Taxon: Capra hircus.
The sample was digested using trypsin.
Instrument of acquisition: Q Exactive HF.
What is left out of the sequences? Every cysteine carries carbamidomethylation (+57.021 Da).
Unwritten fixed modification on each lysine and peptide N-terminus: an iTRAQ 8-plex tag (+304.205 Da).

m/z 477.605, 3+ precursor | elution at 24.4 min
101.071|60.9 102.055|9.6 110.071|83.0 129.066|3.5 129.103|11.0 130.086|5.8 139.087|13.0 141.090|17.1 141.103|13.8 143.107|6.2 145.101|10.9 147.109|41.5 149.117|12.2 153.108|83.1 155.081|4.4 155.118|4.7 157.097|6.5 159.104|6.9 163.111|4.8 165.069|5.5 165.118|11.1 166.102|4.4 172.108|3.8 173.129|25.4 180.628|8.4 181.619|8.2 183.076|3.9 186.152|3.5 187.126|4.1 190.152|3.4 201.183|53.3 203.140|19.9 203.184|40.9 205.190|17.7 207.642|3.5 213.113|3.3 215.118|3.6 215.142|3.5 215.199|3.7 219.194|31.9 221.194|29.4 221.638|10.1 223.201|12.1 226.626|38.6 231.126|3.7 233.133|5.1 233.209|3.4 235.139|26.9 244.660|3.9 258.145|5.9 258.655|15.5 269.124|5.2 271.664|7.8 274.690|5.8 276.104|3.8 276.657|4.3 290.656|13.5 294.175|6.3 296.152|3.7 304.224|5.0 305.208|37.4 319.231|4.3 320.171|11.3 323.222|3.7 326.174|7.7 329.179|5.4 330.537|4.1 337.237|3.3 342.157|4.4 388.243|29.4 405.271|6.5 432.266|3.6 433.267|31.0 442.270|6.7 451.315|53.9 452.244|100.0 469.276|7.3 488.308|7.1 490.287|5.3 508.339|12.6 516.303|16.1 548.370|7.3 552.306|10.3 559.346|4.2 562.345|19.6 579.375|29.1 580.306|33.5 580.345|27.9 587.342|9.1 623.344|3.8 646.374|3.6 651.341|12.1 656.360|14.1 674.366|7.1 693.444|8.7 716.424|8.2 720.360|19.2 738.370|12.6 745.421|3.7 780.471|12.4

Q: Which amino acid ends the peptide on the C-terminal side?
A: K, lysine.

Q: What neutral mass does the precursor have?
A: Using (m/z − 1.00728) × 3, the mass is 1429.793 Da.

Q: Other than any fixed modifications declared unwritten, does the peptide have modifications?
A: Yes. Modification list: oxidation on M1.

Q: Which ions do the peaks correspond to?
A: y1 +K at 451.315 | y3 +IE at 693.444 | y4 +S at 780.471 | y6(2+) +QA at 490.287 | b1 +M[Oxidation] at 452.244 | b2 +Q at 580.306 | b3 +A at 651.341 | b4 +S at 738.370 | y2-H2O at 562.345 | b2-CH4SO at 516.303 | b3-CH4SO at 587.342 | b4-H2O at 720.360 | a2 at 552.306 | a3 at 623.344 | imm Q at 101.071 | imm E at 102.055 | whole tag at 305.208

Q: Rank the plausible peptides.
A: M[Oxidation]QASIEK
Posterior probability: 98%
Other candidates: none found

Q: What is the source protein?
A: Nucleophosmin (A0A8C2RPA2), residues 248 to 254 (not unique: other genes encoding it, 4).